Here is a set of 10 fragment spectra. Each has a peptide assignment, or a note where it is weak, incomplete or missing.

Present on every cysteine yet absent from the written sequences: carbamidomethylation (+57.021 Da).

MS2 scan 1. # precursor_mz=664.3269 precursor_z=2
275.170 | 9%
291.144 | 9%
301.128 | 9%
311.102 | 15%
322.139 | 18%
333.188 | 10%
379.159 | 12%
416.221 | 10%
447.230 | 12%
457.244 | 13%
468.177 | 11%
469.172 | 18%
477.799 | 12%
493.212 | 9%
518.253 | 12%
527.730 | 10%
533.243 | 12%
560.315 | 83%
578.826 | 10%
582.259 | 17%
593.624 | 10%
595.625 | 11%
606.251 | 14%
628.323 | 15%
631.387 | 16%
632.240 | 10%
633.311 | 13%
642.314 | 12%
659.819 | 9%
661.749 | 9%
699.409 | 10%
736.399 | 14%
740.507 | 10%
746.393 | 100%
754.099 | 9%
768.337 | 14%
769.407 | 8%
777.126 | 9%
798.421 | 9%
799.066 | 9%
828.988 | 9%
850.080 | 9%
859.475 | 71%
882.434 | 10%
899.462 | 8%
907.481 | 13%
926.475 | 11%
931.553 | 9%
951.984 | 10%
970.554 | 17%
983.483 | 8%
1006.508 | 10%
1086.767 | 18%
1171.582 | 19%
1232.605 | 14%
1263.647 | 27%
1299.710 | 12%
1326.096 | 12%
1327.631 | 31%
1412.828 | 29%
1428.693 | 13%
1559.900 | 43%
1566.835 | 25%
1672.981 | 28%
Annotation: 333.188: y3 +ASR; 447.230: y4 +N; 560.315: y5 +L; 746.393: y6 +W; 859.475: y7 +L; 1006.508: y8 +M[Oxidation]; 322.139: b3 +SAY; 469.172: b4 +M[Oxidation]; 582.259: b5 +L; 768.337: b6 +W
Putative IDs: {"SAYM[Oxidation]LWLNASR": "almost certain"}

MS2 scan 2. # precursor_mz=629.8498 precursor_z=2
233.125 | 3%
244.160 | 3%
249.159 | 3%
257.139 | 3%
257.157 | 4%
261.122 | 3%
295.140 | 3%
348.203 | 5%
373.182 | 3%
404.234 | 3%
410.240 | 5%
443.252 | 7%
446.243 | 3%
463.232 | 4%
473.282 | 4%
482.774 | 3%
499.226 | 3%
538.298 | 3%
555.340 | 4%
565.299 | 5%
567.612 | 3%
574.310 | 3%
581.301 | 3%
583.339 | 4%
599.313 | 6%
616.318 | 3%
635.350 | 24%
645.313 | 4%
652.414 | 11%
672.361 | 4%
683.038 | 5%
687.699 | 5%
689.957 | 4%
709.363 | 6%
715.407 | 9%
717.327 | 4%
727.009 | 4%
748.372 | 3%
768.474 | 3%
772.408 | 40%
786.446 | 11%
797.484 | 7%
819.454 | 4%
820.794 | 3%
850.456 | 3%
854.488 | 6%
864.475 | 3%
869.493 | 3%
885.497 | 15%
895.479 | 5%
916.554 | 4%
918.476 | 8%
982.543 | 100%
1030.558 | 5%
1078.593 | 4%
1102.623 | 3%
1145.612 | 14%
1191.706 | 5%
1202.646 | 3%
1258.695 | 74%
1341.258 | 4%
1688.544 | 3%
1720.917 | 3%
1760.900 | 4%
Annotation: 635.350: y5; 772.408: y6 +H; 885.497: y7 +L; 443.252: y7++; 982.543: y8 +P; 1145.612: y9 +Y; 257.157: y2-NH3; 404.234: y3-NH3; 482.774: y8-H2O++; 249.159: a2; 1258.695: prec; 261.122: internal-YP; 348.203: internal-PLH; 463.232: internal-PLHD; 499.226: internal-HDVF; 709.363: internal-PLHDVF
Putative IDs: {"IYPLHDVFVR": "almost certain"}

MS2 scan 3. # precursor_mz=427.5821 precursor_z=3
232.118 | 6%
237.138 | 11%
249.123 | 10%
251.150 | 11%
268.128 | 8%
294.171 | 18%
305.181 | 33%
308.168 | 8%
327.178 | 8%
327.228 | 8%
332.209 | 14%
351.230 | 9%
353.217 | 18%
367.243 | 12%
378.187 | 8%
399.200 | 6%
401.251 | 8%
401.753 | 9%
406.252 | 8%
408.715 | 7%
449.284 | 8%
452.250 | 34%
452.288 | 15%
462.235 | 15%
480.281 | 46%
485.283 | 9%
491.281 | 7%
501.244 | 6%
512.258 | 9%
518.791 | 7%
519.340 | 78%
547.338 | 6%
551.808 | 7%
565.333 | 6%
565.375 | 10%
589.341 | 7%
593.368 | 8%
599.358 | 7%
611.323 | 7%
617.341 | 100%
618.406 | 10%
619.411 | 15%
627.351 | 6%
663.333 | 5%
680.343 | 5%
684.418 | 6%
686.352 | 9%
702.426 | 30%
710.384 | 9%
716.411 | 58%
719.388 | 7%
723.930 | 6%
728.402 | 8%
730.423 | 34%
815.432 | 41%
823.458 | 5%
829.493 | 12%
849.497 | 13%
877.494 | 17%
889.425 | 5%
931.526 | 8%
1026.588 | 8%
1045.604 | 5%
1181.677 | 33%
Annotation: 305.181: y3 +TGK; 452.250: y4 +F; 565.333: y5 +I; 931.526: y9; 1181.677: y11 +HL; 237.138: b2 +VH; 449.284: b4 +LV; 716.411: b7 +GID[Dehydrated]; 829.493: b8 +I; 815.432: y8-NH3; 1026.588: y10-H2O; 332.209: b3-H2O; 406.252: b8-H2O++; 268.128: internal-GID[Dehydrated]
Putative IDs: {"VHLVGID[Dehydrated]IFTGK": "more likely than not"}

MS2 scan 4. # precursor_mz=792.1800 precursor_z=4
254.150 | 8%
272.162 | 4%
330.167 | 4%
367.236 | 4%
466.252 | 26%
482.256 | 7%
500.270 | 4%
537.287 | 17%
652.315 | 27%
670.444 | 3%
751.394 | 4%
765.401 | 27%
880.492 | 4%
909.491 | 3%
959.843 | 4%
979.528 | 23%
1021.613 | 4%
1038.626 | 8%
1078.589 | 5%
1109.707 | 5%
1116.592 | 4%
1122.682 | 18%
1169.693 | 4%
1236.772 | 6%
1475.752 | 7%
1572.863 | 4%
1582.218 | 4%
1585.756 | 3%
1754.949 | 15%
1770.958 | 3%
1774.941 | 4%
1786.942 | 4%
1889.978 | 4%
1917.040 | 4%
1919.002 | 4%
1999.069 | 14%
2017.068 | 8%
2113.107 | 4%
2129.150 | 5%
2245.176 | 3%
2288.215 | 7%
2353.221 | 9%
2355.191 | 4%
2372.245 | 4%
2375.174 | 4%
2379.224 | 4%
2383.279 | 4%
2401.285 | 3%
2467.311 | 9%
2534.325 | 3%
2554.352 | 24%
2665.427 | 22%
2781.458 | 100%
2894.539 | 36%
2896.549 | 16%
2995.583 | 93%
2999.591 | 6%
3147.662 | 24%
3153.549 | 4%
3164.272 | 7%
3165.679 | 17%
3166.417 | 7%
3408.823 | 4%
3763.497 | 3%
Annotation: 466.252: y4; 537.287: y5 +A; 652.315: y6 +D; 765.401: y7 +I; 979.528: y9 +TI; 1078.589: y10 +V; 2353.221: y19; 2781.458: y23; 2894.539: y24 +I; 2995.583: y25 +T; 272.162: b3 +GIT; 500.270: b5 +ID; 1169.693: b10; 2288.215: b19; 2401.285: b20 +I; 254.150: b3-H2O; 367.236: b4-H2O; 482.256: b5-H2O; 2383.279: b20-H2O; 3165.679: prec; 330.167: internal-TID
Putative IDs: {"GITIDISLWK[Trimethyl]FETSKYYVTIIDAPGHR": "more likely than not", "GITIDISLWKFETSK[Trimethyl]YYVTIIDAPGHR": "less likely"}

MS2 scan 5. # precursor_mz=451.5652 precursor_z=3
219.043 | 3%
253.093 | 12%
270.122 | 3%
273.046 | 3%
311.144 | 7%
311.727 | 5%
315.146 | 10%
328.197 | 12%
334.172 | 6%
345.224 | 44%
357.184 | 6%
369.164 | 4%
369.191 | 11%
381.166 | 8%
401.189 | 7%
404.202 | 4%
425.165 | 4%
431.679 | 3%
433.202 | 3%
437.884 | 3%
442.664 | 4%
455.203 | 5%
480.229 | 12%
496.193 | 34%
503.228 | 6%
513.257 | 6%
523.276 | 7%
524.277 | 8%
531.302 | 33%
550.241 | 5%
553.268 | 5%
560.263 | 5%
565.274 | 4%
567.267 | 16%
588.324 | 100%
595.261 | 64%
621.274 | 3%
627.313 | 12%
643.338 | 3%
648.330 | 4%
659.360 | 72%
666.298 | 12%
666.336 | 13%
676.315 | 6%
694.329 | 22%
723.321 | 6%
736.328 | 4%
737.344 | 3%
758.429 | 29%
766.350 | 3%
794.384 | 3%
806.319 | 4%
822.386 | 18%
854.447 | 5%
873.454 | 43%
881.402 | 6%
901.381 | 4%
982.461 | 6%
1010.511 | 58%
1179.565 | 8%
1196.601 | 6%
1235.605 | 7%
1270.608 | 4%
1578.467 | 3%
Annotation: 345.224: y3 +LGR; 531.302: y4 +W; 588.324: y5 +G; 659.360: y6 +A; 758.429: y7 +V; 873.454: y8 +D; 1010.511: y9 +H; 1196.601: y10 +W; 627.313: y11++ +G; 595.261: b5; 694.329: b6 +V; 822.386: b8 +AG; 328.197: y3-NH3; 1179.565: y10-NH3; 1235.605: y11-H2O; 676.315: b6-H2O; 567.267: a5; 666.336: a6; 253.093: internal-HD; 315.146: internal-AGW; 381.166: internal-GWH; 496.193: internal-GWHD
Putative IDs: {"VGWHDVAGWLGR": "almost certain"}

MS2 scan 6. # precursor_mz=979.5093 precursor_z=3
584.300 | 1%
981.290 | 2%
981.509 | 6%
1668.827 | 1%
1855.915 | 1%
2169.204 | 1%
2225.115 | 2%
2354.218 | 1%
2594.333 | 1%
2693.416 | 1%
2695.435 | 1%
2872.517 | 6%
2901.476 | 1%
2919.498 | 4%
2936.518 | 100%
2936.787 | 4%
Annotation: 2225.115: y19; 584.300: b5; 1668.827: b14; 2594.333: b22; 2936.518: prec
Putative IDs: {"NQVEIKPEM[Oxidation]IGHYLGEFSITYKPVK": "about even"}

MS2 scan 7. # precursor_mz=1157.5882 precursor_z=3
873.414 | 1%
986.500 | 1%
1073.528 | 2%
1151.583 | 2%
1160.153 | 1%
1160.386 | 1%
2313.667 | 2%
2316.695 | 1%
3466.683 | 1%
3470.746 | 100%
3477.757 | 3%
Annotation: 873.414: b9; 986.500: b10 +L; 1073.528: b11 +S; 1151.583: prec-H2O+++; 3470.746: prec
Putative IDs: {"PSGIGCSTILSPEGSAQFAAQIFGLNNHLVWAK": "about even"}

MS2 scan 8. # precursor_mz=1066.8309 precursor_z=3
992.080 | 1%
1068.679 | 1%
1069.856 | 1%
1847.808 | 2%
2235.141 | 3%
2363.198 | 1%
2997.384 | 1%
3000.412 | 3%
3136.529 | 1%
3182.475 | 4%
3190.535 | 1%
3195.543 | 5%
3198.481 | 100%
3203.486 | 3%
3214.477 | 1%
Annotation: 2235.141: y23; 2363.198: y24 +Q; 1847.808: b16; 3198.481: prec
Putative IDs: {"AESCDCLQGFQLTHSLGGGTGSGM[Oxidation]GTLLISK": "about even"}

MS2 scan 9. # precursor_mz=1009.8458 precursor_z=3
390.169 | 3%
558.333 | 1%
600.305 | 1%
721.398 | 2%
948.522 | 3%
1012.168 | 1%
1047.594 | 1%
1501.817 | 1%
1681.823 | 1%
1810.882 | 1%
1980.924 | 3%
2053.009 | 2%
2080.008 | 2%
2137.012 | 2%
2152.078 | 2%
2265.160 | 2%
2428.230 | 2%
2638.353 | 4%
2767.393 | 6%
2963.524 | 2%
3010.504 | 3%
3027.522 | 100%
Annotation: 558.333: y5; 721.398: y6 +Y; 948.522: y9 +GGI; 1047.594: y10 +V; 1810.882: y16; 2053.009: y18 +EI; 2152.078: y19 +V; 2265.160: y20 +L; 2428.230: y21 +Y; 2638.353: y23 +PI; 2767.393: y24 +E; 390.169: b3 +LM[Oxidation]E; 600.305: b5 +PI; 1980.924: b16; 2080.008: b17 +V; 2137.012: b18 +G; 3027.522: prec
Putative IDs: {"LM[Oxidation]EPIYLVEIQCPEQVVGGIYGVLNR, carrying a sodium ion in place of a proton (+21.982 Da) at an undetermined site": "about even"}

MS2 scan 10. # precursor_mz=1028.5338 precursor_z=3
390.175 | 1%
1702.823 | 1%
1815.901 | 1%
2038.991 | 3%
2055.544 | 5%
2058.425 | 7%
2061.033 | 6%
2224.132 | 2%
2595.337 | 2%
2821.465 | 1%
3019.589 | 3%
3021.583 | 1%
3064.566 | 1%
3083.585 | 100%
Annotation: 2595.337: y22; 390.175: b3 +FNQ; 1702.823: b14; 1815.901: b15 +L; 3083.585: prec
Putative IDs: {"FNQVEIKPEM[Oxidation]IGHYLGEFSITYKPVK": "about even"}

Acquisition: Species: Mus musculus. Protein digestion was performed with trypsin. Spectra from timsTOF Pro. Where isotope peaks gave a fragment's charge, it was converted to its singly charged m/z.